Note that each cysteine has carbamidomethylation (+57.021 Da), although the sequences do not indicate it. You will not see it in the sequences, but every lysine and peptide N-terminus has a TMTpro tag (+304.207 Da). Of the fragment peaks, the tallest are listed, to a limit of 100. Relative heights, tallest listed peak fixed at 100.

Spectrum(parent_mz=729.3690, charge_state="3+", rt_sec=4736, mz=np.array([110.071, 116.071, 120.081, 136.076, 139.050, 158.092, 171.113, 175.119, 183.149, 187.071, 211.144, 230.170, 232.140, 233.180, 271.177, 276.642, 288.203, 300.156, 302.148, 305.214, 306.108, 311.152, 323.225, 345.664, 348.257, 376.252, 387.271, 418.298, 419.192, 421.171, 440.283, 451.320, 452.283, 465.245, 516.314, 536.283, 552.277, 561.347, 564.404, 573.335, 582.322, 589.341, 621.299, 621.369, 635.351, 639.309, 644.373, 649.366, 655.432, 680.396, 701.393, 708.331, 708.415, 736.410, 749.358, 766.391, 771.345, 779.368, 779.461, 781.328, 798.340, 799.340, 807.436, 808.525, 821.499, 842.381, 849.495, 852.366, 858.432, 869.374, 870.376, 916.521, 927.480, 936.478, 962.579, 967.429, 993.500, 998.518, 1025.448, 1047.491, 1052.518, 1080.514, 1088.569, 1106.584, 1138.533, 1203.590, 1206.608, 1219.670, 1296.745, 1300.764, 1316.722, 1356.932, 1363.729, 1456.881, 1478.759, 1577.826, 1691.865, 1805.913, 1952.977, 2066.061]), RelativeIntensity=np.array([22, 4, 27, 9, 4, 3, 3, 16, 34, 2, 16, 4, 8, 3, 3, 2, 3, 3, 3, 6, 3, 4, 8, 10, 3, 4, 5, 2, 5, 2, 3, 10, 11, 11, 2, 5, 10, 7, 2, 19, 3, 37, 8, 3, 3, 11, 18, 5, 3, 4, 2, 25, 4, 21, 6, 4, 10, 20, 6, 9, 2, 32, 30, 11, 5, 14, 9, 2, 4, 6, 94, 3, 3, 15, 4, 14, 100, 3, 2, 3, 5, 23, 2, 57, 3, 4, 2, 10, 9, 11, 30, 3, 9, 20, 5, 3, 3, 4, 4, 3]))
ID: CSSCAPIIGEYAGEVLR - 99%
Mods: only the fixed ones
Precursor mass error: +0.9 ppm
Bond coverage: 16 of 16
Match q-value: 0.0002
Residues the ladder does not order: none
Fragment matches: Imm-Y at 136.08 | y1-NH3 at 158.09 | IG internal at 171.11 | y1 at 175.12 | PI-CO internal at 183.15 | GE internal at 187.07 | PI internal at 211.14 | y2-NH3 at 271.18 | y2 at 288.20 | IGE internal at 300.16 | cleaved tag at 305.21 | y3 at 387.27 | GEYA internal at 421.17 | b1 at 465.25 | y4 at 516.31 | b2 at 552.28 | y5 at 573.34 | b3-H2O at 621.30 | b3 at 639.31 | y6 at 644.37 | a4 at 771.35 | b4-H2O at 781.33 | b4 at 799.34 | y7 at 807.44 | a5 at 842.38 | b5-H2O at 852.37 | b5 at 870.38 | y8 at 936.48 | b6 at 967.43 | y9 at 993.50 | a7 at 1052.52 | b7 at 1080.51 | y10-H2O at 1088.57 | y10 at 1106.58 | y11 at 1219.67 | y12 at 1316.72

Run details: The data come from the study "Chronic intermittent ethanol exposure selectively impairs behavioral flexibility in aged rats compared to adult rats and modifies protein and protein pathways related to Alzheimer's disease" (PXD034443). Biological source: Rattus norvegicus. Sample details: material: hippocampus; time: aged (70 weeks old at start); tmt mix: ethanol gavage and water gavage rats; fraction: 22. Protein digestion was performed with trypsin. Instrument of acquisition: Q Exactive HF.